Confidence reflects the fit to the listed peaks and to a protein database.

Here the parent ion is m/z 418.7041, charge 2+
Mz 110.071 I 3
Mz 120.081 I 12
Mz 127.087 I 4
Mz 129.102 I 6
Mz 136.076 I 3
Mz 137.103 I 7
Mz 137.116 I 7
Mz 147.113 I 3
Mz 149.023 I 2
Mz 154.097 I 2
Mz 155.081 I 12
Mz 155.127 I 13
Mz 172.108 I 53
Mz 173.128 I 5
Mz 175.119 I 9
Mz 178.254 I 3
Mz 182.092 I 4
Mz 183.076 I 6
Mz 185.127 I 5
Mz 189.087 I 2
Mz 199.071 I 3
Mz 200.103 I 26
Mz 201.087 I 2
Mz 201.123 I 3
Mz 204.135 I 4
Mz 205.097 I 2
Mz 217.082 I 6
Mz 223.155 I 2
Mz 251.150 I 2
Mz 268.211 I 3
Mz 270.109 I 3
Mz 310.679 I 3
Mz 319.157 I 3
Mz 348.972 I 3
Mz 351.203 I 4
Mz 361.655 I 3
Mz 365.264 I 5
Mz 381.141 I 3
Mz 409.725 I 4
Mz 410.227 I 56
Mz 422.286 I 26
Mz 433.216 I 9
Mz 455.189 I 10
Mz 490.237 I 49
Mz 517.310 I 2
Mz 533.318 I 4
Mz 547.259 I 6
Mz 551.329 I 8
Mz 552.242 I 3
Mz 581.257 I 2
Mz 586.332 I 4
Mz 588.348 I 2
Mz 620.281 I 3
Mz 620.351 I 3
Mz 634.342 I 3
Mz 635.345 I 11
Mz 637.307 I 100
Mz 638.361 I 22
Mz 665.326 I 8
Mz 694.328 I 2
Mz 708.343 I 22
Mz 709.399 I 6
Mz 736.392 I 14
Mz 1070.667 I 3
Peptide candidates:
  (cam)-AAFGGSGGR, probability 0.80
Neutral mass: 835.394 Da
Marked peaks: 175.119 is y1, 433.216 is y5, 490.237 is y6, 637.307 is y7, 319.157 is y7(2+), 708.343 is y8, 200.103 is b2, 620.281 is y7-NH3, 182.092 is b2-H2O, 172.108 is a2, 205.097 is int FG, 120.081 is imm F

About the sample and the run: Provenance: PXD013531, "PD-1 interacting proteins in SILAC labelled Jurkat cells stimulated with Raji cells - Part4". Sample origin: Homo sapiens. Recorded for this sample: strain: Jurkat T cells with heavy-labelled Raji B cells; material: PD-1-OST affinity-purified complexes from cell lysate; extract: Strep-Tactin affinity purification. Digestion was done with trypsin. The measurements were made on Orbitrap Fusion Lumos. Note that fragments of known charge are reported as if singly charged.